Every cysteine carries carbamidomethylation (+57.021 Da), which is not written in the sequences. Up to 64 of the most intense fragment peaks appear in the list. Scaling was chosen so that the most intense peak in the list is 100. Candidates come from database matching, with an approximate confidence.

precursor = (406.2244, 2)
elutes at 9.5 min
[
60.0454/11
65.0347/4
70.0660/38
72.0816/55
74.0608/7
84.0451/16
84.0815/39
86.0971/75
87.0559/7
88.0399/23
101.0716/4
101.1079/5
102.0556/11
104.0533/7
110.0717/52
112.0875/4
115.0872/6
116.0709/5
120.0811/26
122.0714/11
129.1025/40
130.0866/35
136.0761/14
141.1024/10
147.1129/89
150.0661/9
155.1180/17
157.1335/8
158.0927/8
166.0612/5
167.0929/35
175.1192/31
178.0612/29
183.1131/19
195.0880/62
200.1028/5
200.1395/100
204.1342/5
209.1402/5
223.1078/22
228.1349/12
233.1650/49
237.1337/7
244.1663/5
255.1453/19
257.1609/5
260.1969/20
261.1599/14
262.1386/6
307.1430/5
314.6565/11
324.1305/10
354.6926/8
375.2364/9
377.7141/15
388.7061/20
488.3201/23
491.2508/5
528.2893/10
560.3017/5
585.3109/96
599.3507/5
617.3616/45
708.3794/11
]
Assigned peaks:
- 175.1192: y1 +R
- 375.2364: y3 +TV
- 488.3201: y4 +L
- 617.3616: y5 +E
- 377.7141: y6^2+ +H
- 195.0880: b2 +GH
- 324.1305: b3 +E
- 158.0927: y1-NH3
- 257.1609: y2-NH3
- 599.3507: y5-H2O
- 167.0929: a2
- 72.0816: imm(V)
- 74.0608: imm(T)
- 84.0451: imm(E-H2O)
- 86.0971: imm(L/I)
- 102.0556: imm(E)
- 110.0717: imm(H)
- 112.0875: imm(R-NH3)
Matches:
* GHELTVR (99%)
Error: -0.7 ppm | Cleavages seen: 5 of 6 | Observed mass: 810.434 Da

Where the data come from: The protein sample was treated with trypsin for digestion. Fragmentation technique: HCD.